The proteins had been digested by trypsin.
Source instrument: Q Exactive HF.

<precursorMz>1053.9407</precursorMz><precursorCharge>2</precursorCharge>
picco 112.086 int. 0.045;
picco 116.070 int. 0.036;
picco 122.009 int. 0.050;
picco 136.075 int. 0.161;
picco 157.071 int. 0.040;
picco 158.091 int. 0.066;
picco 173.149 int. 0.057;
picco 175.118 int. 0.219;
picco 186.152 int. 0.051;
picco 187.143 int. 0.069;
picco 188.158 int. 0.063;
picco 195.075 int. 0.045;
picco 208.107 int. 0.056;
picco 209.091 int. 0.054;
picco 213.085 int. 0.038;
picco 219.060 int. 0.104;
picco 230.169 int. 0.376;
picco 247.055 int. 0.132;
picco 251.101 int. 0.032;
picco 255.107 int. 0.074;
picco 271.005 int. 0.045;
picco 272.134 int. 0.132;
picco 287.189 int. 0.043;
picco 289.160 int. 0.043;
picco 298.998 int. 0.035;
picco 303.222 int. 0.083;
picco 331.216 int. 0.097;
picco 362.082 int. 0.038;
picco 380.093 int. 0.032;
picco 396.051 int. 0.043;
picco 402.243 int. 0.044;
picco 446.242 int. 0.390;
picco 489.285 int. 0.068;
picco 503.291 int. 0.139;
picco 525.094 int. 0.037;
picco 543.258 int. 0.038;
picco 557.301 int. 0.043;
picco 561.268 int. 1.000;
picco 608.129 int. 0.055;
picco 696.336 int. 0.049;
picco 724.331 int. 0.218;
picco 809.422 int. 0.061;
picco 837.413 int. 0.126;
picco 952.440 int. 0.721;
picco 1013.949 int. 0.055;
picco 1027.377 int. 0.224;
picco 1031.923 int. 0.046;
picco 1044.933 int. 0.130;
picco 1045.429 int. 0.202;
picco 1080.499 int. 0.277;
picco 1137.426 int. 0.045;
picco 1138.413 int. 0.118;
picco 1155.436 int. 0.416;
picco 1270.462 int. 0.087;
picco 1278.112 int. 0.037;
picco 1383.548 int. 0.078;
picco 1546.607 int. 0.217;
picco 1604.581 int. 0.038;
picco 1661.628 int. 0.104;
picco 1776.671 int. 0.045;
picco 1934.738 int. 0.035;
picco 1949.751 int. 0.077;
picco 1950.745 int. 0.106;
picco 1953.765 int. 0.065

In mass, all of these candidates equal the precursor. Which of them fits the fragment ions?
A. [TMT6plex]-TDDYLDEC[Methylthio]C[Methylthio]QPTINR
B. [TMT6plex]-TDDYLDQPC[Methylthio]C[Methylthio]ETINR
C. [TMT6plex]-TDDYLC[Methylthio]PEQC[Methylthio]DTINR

B, [TMT6plex]-TDDYLDQPC[Methylthio]C[Methylthio]ETINR. Totals of matched b and y ions: 17 for A, 19 for B and 15 for C.

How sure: very high
Annotated peaks: 112.086: R-NH3 immonium, 136.075: Y immonium, 158.091: y1-NH3+, 175.118: y1+, 219.060: int(PC[Methylthio]-CO), 230.169: cleaved tag, 247.055: int(PC[Methylthio]), 271.005: int(C[Methylthio]C[Methylthio]-CO), 272.134: y2-NH3+, 289.160: y2+, 298.998: int(C[Methylthio]C[Methylthio]), 303.222: a1+, 331.216: b1+, 362.082: int(C[Methylthio]ET-H2O), 380.093: int(C[Methylthio]ET), 396.051: int(PC[Methylthio]C[Methylthio]), 402.243: y3+, 446.242: b2+, 503.291: y4+, 525.094: int(PC[Methylthio]C[Methylthio]E), 543.258: b3-H2O+, 561.268: b3+, 696.336: a4+, 724.331: b4+, 809.422: a5+, 837.413: b5+, 952.440: b6+, 1027.377: y8+, 1044.933: precursor-H2O++, 1045.429: precursor-NH3++, 1080.499: b7+, 1137.426: y9-H2O+, 1138.413: y9-NH3+, 1155.436: y9+, 1270.462: y10+, 1383.548: y11+, 1546.607: y12+, 1604.581: b11+, 1661.628: y13+, 1776.671: y14+